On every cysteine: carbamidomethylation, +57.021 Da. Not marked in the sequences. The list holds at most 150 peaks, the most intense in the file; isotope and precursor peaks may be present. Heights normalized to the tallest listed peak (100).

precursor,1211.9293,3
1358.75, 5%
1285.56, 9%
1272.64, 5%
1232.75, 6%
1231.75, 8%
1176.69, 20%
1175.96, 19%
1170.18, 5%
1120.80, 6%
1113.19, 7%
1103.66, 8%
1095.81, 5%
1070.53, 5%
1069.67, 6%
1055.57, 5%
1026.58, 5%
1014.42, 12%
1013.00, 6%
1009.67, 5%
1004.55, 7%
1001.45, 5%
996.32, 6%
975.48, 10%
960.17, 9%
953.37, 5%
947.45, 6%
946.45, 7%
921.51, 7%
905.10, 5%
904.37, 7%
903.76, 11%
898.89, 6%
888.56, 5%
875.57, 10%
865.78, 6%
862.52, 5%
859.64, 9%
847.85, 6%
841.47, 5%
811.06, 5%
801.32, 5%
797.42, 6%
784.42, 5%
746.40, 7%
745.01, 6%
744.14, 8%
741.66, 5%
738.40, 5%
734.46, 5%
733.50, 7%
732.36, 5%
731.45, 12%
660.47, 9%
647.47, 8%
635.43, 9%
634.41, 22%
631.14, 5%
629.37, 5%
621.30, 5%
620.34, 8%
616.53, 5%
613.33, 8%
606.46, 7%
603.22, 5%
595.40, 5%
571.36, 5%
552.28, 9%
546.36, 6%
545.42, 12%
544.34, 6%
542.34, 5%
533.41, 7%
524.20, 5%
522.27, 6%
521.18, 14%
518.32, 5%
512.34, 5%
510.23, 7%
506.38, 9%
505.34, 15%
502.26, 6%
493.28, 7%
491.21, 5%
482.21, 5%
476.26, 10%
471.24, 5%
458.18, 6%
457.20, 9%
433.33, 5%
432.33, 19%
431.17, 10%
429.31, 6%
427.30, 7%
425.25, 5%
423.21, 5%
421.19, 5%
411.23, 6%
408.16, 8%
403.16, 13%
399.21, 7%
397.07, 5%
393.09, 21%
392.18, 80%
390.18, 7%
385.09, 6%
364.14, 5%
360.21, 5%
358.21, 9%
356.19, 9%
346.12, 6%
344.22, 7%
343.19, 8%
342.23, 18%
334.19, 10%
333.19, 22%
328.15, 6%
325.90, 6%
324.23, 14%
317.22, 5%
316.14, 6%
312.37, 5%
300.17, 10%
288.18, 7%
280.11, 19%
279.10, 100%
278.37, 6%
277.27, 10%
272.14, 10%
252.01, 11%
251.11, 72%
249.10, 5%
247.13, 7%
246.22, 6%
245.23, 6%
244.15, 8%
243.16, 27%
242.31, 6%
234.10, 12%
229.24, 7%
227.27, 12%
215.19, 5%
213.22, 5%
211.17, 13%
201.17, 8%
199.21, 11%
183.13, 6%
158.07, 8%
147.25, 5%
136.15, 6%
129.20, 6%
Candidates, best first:
  DYIIEVMDSSMPLIGEHVEEDKQLMADLVVSK [99%]
Mods: none; Molecular formula: C158H257N37O54S3; Precursor mass error: -0.1 ppm; Share of listed intensity explained: 36%; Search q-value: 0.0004; Protein's organism: Rattus norvegicus; Order not fixed by the main ion series: D1-Y2, M7-M11, P12-I14, G15-D21, S31-K32
Assigned peaks: 136.15 -> immonium Y, 234.10 -> y2, 251.11 -> a2, 279.10 -> b2, 333.19 -> y3, 392.18 -> b3, 393.09 -> b3 13C, 432.33 -> y4, 433.33 -> y4 13C, 505.34 -> b4, 545.42 -> y5, 546.36 -> y5 13C, 552.28 -> y10(2+), 634.41 -> b5, 635.43 -> b5 13C, 660.47 -> y6, 731.45 -> y7, 732.36 -> y7 13C, 733.50 -> b6, 862.52 -> y8, 975.48 -> y9, 1014.42 -> y18(2+), 1103.66 -> y10, 1175.96 -> y21(2+), 1231.75 -> y11, 1232.75 -> y11 13C

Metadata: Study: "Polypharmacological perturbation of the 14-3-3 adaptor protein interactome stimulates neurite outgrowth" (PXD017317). The sample under study is from Rattus norvegicus. Experimental condition: material: cortical neuron lysate; time: 7 days in vitro; extract: GST-14-3-3 epsilon pull-down. Proteins were digested with trypsin. Instrument | Orbitrap Fusion. Fragment tolerance: 0.5 m/z.